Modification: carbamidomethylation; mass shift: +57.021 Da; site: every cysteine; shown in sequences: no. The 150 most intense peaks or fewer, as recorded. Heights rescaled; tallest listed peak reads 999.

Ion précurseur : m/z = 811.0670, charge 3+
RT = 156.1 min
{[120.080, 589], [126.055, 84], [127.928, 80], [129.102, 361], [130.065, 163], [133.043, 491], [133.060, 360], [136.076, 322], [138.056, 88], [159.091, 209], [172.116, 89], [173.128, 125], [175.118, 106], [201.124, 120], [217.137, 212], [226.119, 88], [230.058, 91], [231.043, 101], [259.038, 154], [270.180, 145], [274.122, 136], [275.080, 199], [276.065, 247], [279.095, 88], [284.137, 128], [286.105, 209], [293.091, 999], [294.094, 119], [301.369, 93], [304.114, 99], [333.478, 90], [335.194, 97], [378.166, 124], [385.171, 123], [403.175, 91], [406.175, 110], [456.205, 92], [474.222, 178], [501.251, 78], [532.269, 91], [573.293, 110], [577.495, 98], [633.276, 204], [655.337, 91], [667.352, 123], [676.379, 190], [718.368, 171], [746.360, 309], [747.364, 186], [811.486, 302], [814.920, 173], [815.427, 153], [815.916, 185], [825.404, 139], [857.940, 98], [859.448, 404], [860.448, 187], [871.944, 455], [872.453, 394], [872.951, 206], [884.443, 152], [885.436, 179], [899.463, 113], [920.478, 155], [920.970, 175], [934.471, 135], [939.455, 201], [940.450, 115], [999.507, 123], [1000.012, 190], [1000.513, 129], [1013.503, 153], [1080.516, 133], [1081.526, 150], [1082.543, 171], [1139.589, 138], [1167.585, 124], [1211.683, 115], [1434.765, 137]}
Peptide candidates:
1. GFFGSHLLPFAFLHGNPWLCN (confident, 99%)
Chemical formula: C118H159N29O26S | Error: +2.5 ppm | Explained intensity: 46% | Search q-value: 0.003 | Precursor neutral mass: 2430.179 Da
Fragment matches:
120.080	imm F
133.043	imm C(cam)
133.060	y1
159.091	imm W
275.080	y2-H2O
276.065	y2-NH3
293.091	y2
294.094	y2 M+1
406.175	y3
633.276	b6
718.368	a7
746.360	b7
747.364	b7 M+1
814.920	b15²⁺
815.427	b15²⁺ M+1
859.448	b8
860.448	b8 M+1
871.944	b16²⁺
872.453	b16²⁺ M+1
872.951	b16²⁺ M+2
920.478	b17²⁺
1013.503	b18²⁺
1434.765	b13

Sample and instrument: Derived from Homo sapiens. Cleavage enzyme: trypsin. Instrument: LTQ Orbitrap Elite (fragmentation by HCD).